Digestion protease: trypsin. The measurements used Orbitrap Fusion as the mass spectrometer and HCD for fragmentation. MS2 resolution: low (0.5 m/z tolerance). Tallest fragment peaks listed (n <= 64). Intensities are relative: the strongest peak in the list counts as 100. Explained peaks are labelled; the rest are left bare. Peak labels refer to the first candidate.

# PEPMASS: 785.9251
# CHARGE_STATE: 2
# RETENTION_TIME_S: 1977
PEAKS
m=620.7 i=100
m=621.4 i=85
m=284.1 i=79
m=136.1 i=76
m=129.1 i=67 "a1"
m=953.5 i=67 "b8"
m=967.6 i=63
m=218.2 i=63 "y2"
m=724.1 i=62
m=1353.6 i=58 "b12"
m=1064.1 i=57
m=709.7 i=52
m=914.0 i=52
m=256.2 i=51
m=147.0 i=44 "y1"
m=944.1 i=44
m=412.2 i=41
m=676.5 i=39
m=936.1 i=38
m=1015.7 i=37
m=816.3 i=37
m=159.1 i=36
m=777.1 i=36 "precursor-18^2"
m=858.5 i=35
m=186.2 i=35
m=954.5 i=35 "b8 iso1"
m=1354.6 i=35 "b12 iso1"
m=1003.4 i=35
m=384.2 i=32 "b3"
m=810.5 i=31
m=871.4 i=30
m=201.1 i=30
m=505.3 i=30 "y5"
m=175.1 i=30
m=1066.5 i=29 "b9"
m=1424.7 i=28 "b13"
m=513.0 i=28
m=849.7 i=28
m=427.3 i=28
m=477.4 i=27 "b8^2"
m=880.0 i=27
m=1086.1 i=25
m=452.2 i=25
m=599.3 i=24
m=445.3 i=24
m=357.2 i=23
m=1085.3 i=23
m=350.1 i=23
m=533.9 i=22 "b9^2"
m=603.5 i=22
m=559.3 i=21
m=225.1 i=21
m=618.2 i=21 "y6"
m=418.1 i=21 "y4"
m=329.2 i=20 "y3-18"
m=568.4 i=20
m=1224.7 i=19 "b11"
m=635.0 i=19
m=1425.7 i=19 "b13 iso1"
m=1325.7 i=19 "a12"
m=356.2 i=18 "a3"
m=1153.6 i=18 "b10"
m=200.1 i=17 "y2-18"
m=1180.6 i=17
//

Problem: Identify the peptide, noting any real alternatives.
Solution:
#1 RNIPETLELSAEAK, 99%

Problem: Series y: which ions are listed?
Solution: y1, y2, y4, y5 and y6.